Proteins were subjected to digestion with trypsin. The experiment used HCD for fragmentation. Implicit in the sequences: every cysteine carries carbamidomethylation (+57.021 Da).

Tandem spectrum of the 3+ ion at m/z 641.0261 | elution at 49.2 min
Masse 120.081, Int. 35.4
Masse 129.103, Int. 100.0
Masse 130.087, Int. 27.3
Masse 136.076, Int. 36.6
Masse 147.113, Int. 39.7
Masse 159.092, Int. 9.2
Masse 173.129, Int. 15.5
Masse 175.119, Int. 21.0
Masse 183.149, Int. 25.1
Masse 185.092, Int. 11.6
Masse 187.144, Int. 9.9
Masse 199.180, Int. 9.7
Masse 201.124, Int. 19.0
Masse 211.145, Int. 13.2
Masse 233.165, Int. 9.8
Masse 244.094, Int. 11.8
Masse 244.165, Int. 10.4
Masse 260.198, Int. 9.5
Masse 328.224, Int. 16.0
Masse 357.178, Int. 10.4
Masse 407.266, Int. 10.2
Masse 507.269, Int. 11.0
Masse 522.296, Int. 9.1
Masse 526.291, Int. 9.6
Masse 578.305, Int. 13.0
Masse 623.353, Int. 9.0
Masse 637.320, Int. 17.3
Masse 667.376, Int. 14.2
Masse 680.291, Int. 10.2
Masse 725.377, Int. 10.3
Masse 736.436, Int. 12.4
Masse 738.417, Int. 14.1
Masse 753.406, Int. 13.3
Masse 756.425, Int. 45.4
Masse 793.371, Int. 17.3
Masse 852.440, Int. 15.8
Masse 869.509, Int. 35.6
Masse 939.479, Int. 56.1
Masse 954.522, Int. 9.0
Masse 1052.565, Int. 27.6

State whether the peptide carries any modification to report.
The answer is no.

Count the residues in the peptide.
The peptide is 17 residues long.

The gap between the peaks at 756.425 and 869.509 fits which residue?
With a residue mass of 113.084, leucine or isoleucine (L/I) matches the gap of 113.084.

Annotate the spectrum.
147.113 [y1 +K]; 260.198 [y2 +I]; 407.266 [y3 +F]; 522.296 [y4 +D]; 637.320 [y5 +D]; 852.440 [y7 +SK]; 939.479 [y8 +S]; 1052.565 [y9 +L]; 756.425 [b7]; 869.509 [b8 +L]; 129.103 [y1-H2O]; 130.087 [y1-NH3]; 211.145 [b2-NH3]; 667.376 [b6-H2O]; 738.417 [b7-H2O]; 173.129 [int(LS-CO)]; 201.124 [int(LS)]; 244.094 [int(QD)]; 357.178 [int(QDL)]; 120.081 [immonium F]

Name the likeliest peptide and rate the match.
1) KVQDLTALLSSKDDFIK, probability 99%

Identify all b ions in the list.
b7 and b8.

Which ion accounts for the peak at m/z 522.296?
That peak, m/z 522.296, is y4: the last 4 residues (DFIK), charge 1+.

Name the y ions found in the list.
y1, y2, y3, y4, y5, y7, y8 and y9.

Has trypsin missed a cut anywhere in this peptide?
Uncut after K1 and K12; total 2.